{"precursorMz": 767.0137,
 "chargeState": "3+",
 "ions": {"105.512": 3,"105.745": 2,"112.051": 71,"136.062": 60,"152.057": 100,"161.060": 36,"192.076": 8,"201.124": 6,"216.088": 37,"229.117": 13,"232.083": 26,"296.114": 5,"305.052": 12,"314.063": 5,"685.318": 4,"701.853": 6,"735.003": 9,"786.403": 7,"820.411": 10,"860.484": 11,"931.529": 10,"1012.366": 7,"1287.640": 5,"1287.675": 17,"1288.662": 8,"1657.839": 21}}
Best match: IDSNNSS[+79.9663]VDPMQASLDEIRK (doubtful, 35%); or IDSNNS[+79.9663]SVDPMQASLDEIRK (doubtful, 30%); or IDS[+79.9663]NNSSVDPMQASLDEIRK (doubtful, 25%)
Protein match: Protein kinase domain-containing protein (A0A913X1A7)
Fragment assignments (first sequence): 860.484 = y7, 931.529 = y8, 1287.675 = y11, 701.853 = y12++, 229.117 = b2, 1012.366 = b9, 1657.839 = y15-H3PO4, 201.124 = a2

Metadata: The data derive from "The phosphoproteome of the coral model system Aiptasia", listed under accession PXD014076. The biological source of the sample is Exaiptasia diaphana. Phosphoproteomics of the sea anemone Aiptasia comparing aposymbiotic (symbiont-free) and symbiotic anemones. Sample conditions: material: whole anemones; extract: TiO2 phosphopeptide enrichment after high pH fractionation. Proteolytic enzyme: trypsin. Fragment m/z values are singly charged equivalents where a charge could be assigned, and as recorded otherwise.